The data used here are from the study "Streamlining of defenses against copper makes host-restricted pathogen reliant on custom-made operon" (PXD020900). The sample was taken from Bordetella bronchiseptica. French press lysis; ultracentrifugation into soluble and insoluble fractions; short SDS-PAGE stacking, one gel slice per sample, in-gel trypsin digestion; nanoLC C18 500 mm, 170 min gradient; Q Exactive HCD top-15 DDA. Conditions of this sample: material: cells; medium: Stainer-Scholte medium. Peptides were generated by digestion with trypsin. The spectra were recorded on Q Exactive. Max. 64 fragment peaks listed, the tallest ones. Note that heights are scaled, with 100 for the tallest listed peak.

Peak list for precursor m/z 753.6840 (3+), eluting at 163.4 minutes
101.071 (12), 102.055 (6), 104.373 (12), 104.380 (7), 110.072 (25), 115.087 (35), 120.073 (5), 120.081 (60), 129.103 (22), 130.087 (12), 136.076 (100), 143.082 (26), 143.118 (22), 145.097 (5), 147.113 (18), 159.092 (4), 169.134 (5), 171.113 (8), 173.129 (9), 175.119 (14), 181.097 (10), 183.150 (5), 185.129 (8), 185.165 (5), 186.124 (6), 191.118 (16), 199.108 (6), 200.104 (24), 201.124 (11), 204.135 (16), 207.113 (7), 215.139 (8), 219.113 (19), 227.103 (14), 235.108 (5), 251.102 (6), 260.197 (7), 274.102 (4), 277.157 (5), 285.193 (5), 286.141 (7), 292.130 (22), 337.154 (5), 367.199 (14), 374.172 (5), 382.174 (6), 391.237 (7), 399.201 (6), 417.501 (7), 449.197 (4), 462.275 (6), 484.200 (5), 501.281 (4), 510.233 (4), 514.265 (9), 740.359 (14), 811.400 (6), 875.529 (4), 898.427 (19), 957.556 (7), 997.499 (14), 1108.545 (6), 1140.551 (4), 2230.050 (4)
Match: AAGLDYYNHNLDTAPEFYGK, probability 90%
Theoretical neutral mass: 2258.0280 Da; Share of listed intensity explained: 59%; Source protein: Biotin synthase (bioB, Q7WMQ3); Position in protein: 157-176; Taxon: Bordetella bronchiseptica; Neutral mass: 2258.030 Da; Order not fixed by the main ion series: L4-N10, L11-T13, P15-E16
Ions assigned: 147.113 [y1], 204.135 [y2], 367.199 [y3], 514.265 [y4], 740.359 [y6], 811.400 [y7], 1140.551 [y10], 143.082 [b2], 200.104 [b3], 129.103 [y1-H2O], 130.087 [y1-NH3], 186.124 [y2-H2O], 115.087 [a2], 143.118 [GL-CO internal], 171.113 [GL internal], 199.108 [PE-CO internal], 227.103 [PE internal], 286.141 [GLD internal], 374.172 [PEF internal], 102.055 [immonium E], 110.072 [immonium H], 120.081 [immonium F], 136.076 [immonium Y]